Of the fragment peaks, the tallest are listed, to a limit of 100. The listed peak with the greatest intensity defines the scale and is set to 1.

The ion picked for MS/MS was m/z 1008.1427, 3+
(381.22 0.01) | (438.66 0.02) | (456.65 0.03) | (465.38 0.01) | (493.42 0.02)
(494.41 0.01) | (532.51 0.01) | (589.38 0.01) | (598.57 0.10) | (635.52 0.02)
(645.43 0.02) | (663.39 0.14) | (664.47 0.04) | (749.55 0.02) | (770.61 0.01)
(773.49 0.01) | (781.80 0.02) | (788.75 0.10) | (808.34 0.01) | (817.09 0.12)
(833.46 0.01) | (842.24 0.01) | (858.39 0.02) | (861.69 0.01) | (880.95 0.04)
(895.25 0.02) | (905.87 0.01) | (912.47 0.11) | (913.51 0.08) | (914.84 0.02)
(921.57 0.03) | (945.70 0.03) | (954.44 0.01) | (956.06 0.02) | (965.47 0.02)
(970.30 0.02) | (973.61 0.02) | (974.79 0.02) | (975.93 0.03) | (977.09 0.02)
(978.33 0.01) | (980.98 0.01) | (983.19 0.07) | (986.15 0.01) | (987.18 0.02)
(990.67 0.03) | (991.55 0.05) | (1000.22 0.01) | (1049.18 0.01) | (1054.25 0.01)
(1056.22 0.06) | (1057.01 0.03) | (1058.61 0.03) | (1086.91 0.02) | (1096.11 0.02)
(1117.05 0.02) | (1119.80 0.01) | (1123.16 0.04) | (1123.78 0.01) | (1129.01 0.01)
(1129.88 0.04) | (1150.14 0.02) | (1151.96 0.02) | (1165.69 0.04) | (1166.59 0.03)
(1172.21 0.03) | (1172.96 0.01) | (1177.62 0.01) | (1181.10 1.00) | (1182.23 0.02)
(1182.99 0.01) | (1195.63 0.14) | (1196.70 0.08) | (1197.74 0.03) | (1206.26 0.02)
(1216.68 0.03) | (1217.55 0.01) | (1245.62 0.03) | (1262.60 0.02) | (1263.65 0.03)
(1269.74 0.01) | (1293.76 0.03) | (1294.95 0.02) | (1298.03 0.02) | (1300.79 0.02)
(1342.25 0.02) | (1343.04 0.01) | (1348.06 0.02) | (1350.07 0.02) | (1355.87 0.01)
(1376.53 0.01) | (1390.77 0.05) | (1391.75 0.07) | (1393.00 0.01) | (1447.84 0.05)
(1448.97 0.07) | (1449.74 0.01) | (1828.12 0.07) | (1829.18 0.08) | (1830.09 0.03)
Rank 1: GLPGPP[Oxidation]GAP[Oxidation]GPQGFQGPPGEPGEPGGSGPMGPR (very weak); alternatively GLP[Oxidation]GPPGAP[Oxidation]GPQGFQGPPGEPGEPGGSGPMGPR (very weak)
Same sequence; the site is what is uncertain.
Fragment matches under the best match: 598.57 [y13^2] | 635.52 [a8] | 663.39 [b8] | 664.47 [b8 M+1] | 788.75 [y17^2] | 817.09 [y18^2] | 880.95 [y19^2] | 912.47 [y10] | 913.51 [y10 M+1] | 945.70 [y20-H2O^2] | 991.55 [b22^2] | 1056.22 [b23^2] | 1058.61 [b12] | 1195.63 [y13] | 1196.70 [y13 M+1] | 1245.62 [b14-NH3] | 1262.60 [b14] | 1390.77 [b15] | 1447.84 [b16]

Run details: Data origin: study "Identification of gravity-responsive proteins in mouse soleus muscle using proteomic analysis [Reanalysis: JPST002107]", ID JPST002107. The sample under study is from Mus musculus. Recorded for this sample: strain: C57BL/6J; material: soleus muscle; treatment: hypergravity. The digesting enzyme was trypsin. The peptides were measured on LTQ Orbitrap Elite. The fragment scans are low resolution (about ±0.5 m/z).